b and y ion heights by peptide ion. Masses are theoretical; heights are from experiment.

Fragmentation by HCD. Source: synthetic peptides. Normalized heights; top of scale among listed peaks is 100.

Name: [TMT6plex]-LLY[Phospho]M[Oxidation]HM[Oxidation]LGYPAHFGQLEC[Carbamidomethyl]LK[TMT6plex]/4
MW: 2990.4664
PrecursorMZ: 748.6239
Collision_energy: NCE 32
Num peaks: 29
325.1989 6 y3(2+)
343.2543 11 b1
376.2757 100 y1
489.3598 43 y2
492.2348 56 b5(2+)
565.7525 35 b6(2+)
590.2766 17 b12(3+)
612.3364 6 y8(2+)
622.2945 18 b7(2+)
649.3904 88 y3
650.8052 20 b8(2+)
658.3066 12 b14(3+)
680.8658 12 y9(2+)
699.3680 11 b3
700.9928 23 b15(3+)
716.3845 15 y10(2+)
732.3369 23 b9(2+)
738.6875 10 b16(3+)
764.9108 24 y11(2+)
778.4330 90 y4
781.7017 7 b17(3+)
816.3818 19 b11(2+)
846.4034 14 b4
874.9532 18 y13(2+)
891.5171 45 y5
931.4952 24 y14(2+)
1019.5757 13 y6
1076.5972 46 y7
1223.6655 13 y8

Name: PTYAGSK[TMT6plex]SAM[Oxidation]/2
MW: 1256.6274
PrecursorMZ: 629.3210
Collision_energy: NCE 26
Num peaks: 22
166.0532 28 y1
199.1077 34 b2
237.0903 11 y2
324.1224 7 y3
362.1711 23 b3
413.2205 6 y6(2+)
433.2082 29 b4
448.7391 8 y7(2+)
467.7634 23 b7(2+)
511.2794 16 b8(2+)
530.2708 44 y8(2+)
546.7980 51 b9(2+)
580.7946 25 y9(2+)
681.3802 21 y4
768.4123 20 y5
825.4338 100 y6
896.4709 73 y7
934.5195 21 b7
1021.5516 7 b8
1059.5342 60 y8
1092.5887 7 b9
1160.5819 17 y9

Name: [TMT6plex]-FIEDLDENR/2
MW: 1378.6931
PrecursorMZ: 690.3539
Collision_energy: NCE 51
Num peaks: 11
175.1190 100 y1
289.1619 59 y2
377.2386 95 b1
418.2045 42 y3
490.3227 30 b2
533.2314 4 y4
619.3653 24 b3
646.3155 11 y5
734.3922 54 b4
761.3424 4 y6
962.5032 3 b6

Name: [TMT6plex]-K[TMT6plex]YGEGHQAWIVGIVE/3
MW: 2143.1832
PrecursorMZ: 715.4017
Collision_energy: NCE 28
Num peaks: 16
148.0604 18 y1
247.1288 66 y2
360.2129 3 y3
417.2344 5 y4
516.3028 11 y5
565.8216 8 b6(2+)
629.3868 5 y6
629.8508 16 b7(2+)
665.3694 58 b8(2+)
758.4091 71 b9(2+)
814.9511 71 b10(2+)
815.4662 55 y7
864.4853 34 b11(2+)
892.9960 100 b12(2+)
949.5381 34 b13(2+)
999.0723 3 b14(2+)

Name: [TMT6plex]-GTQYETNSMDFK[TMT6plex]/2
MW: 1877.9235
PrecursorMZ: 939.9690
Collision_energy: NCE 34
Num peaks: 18
287.1917 15 b1
376.2757 37 y1
388.2393 22 b2
516.2979 37 b3
523.3442 100 y2
638.3711 19 y3
679.3613 15 b4
769.4116 7 y4
808.4039 26 b5
856.4436 11 y5
909.4515 15 b6
970.4865 7 y6
1023.4944 11 b7
1071.5342 15 y7
1110.5265 7 b8
1200.5768 7 y8
1356.5939 19 b10
1363.6401 4 y9

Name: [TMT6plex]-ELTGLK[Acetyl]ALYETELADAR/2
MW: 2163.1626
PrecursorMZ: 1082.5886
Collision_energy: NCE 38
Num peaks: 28
175.1190 32 y1
246.1561 100 y2
359.2128 70 b1
361.1830 7 y3
432.2201 6 y4
472.2969 37 b2
545.3042 17 y5
549.3420 4 b8(2+)
573.3445 28 b3
630.3660 30 b4
630.8737 2 b9(2+)
674.3468 4 y6
743.4501 29 b5
775.3945 18 y7
904.4371 8 y8
913.5556 36 b6
984.5927 34 b7
1067.5004 13 y9
1097.6768 22 b8
1180.5845 11 y10
1251.6216 18 y11
1260.7401 5 b9
1389.7827 4 b10
1421.7271 11 y12
1534.8112 3 y13
1591.8326 9 y14
1692.8802 7 y15
1805.9644 5 y16

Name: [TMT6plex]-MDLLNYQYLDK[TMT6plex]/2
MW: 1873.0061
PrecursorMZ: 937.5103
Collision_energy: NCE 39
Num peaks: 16
361.2107 13 b1
376.2757 39 y1
476.2376 100 b2
491.3027 11 y2
589.3217 35 b3
604.3867 8 y3
702.4058 21 b4
767.4501 9 y4
816.4487 27 b5
895.5087 4 y5
979.5120 9 b6
1058.5720 3 y6
1107.5706 8 b7
1172.6149 3 y7
1270.6339 2 b8
1498.7449 1 b10

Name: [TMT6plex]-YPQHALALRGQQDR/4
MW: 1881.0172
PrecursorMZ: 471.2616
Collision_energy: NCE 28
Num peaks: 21
175.1190 11 y1
378.2055 43 b4(2+)
393.2336 18 b1
413.7241 28 b5(2+)
418.2045 1 y3
422.2338 27 y11(3+)
427.2539 2 b9(3+)
436.7385 3 y7(2+)
470.2661 6 b6(2+)
472.2570 25 y8(2+)
490.2863 2 b2
497.2709 5 y13(3+)
505.7847 4 b7(2+)
528.7991 85 y9(2+)
564.3176 100 y10(2+)
569.9758 6 b13(3+)
603.2845 3 y5
618.3448 46 b3
632.8471 28 y11(2+)
696.8763 1 y12(2+)
745.4028 1 y13(2+)

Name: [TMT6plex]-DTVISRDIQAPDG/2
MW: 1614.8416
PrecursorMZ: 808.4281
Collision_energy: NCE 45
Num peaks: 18
191.0663 5 y2
288.1190 82 y3
345.1971 70 b1
359.1561 11 y4
446.2448 68 b2
451.2689 11 b6(2+)
508.7823 41 b7(2+)
545.3132 100 b3
629.3536 12 b9(2+)
658.3973 58 b4
713.3986 2 b11(2+)
745.4293 15 b5
958.4589 3 y9
1016.5574 4 b7
1071.5430 5 y10
1129.6415 2 b8
1170.6113 2 y11
1271.6591 7 y12

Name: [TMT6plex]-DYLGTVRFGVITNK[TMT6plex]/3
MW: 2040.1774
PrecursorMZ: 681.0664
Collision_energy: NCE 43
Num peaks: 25
345.1971 100 b1
376.2757 47 y1
490.3187 37 y2
504.3080 3 y7(2+)
508.2605 48 b2
517.7952 9 b7(2+)
591.3663 61 y3
619.8402 6 b9(2+)
621.3445 28 b3
631.8928 3 y9(2+)
669.3744 9 b10(2+)
678.3660 28 b4
682.4166 2 y10(2+)
704.4504 25 y4
710.9273 7 y11(2+)
725.9164 2 b11(2+)
767.4694 5 y12(2+)
776.4402 3 b12(2+)
779.4137 35 b5
803.5188 4 y5
833.4617 5 b13(2+)
849.0010 16 y13(2+)
860.5403 13 y6
878.4821 12 b6
1007.6087 9 y7

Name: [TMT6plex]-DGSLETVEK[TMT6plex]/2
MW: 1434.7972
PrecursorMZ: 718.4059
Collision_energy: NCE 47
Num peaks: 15
345.1971 92 b1
376.2757 88 y1
402.2186 41 b2
489.2506 100 b3
505.3183 35 y2
602.3347 37 b4
604.3867 12 y3
705.4344 11 y4
731.3773 58 b5
832.4250 26 b6
834.4770 4 y5
931.4934 5 b7
947.5611 2 y6
1060.5360 3 b8
1091.6146 2 y8

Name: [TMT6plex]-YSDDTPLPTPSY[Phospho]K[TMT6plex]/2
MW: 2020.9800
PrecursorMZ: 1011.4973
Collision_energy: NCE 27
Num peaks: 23
376.2757 16 y1
393.2336 14 b1
480.2656 7 b2
595.2925 43 b3
619.3054 4 y2
706.3374 4 y3
710.3195 100 b4
803.3902 62 y4
811.3671 51 b5
904.4379 5 y5
908.4199 4 b6
1001.4906 81 y6
1021.5040 65 b7
1114.5747 8 y7
1118.5568 2 b8
1211.6274 33 y8
1219.6044 22 b9
1312.6752 29 y9
1403.6892 2 b11
1427.7020 10 y10
1542.7290 1 y11
1629.7611 3 y12
1646.7189 2 b12

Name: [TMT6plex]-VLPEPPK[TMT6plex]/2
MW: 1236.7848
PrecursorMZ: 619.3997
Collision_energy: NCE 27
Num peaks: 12
329.2386 56 b1
376.2757 10 y1
398.7419 2 y5(2+)
442.3227 100 b2
455.2840 8 y6(2+)
473.3285 5 y2
539.3754 1 b3
570.3813 67 y3
668.4180 33 b4
699.4238 2 y4
796.4766 46 y5
909.5607 12 y6